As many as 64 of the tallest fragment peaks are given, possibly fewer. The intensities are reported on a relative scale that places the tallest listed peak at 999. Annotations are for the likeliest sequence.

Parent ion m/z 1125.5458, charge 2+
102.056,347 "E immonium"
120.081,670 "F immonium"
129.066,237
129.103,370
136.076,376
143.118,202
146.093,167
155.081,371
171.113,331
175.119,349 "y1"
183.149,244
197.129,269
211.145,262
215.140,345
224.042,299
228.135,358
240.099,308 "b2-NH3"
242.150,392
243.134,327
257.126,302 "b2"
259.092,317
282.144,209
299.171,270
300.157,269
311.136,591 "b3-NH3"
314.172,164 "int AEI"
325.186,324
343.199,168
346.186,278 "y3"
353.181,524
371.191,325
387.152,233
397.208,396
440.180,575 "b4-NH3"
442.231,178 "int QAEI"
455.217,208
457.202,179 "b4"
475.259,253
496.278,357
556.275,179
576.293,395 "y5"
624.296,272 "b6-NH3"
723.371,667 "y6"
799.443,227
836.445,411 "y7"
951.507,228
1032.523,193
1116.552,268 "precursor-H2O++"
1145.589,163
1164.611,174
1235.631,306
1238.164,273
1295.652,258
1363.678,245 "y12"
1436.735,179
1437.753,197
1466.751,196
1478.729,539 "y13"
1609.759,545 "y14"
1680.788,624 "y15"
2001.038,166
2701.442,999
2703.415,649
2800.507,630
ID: QQAEIAMDEADVIIFMVNGR [0.99]
Calculated monoisotopic mass: 2249.0820 Da | Bond coverage: 11 of 19 | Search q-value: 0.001 | Source protein: GTPase Der (der, P50743) | Organism: Bacillus subtilis | Observed mass: 2249.077 Da | Order taken from the database: A3-E4, E9-I13, M16-V17, N18-G19

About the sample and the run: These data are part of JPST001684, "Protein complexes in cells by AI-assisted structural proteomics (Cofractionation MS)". The sample derives from Bacillus subtilis subsp. subtilis str. 168. Conditions of this sample: strain: 168. The peptides result from digestion with trypsin. Instrument for these spectra: Q Exactive.